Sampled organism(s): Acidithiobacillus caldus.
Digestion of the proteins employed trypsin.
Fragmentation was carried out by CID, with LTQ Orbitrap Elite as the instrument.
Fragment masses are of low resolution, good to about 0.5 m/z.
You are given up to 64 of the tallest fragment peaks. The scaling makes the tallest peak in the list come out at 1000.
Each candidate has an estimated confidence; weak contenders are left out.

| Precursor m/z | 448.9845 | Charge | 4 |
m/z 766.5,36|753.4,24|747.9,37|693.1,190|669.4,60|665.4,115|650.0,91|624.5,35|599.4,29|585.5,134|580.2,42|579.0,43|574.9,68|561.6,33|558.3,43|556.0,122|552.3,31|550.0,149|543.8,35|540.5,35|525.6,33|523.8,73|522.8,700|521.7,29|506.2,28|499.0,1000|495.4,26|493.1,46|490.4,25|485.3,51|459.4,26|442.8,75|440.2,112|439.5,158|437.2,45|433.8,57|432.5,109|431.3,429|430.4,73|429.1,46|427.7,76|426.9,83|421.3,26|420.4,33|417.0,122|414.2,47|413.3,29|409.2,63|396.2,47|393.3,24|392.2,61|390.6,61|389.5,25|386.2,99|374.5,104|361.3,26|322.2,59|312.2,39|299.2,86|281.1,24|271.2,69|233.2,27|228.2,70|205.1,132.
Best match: AGVAPVEAEAARFDPHR
Est. probability: 99%
Modified residues: none; Elemental formula: C78H121N25O24; Calculated monoisotopic mass: 1791.9016 Da; Share of listed intensity explained: 51%; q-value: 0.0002; Protein match: Protein GrpE (grpE, A0A1E7YX74); Protein positions: 119-135; Taxon: Acidithiobacillus caldus
Assignments:
312.2	y2
409.2	y3
205.1	y3 2+
550.0	y9 2+
585.5	y10 2+
650.0	y11 2+
499.0	y13 3+
522.8	y14 3+
556.0	y15 3+
228.2	b3
299.2	b4
396.2	b5
495.4	b6
693.1	b14 2+
439.5	b10-H2O 2+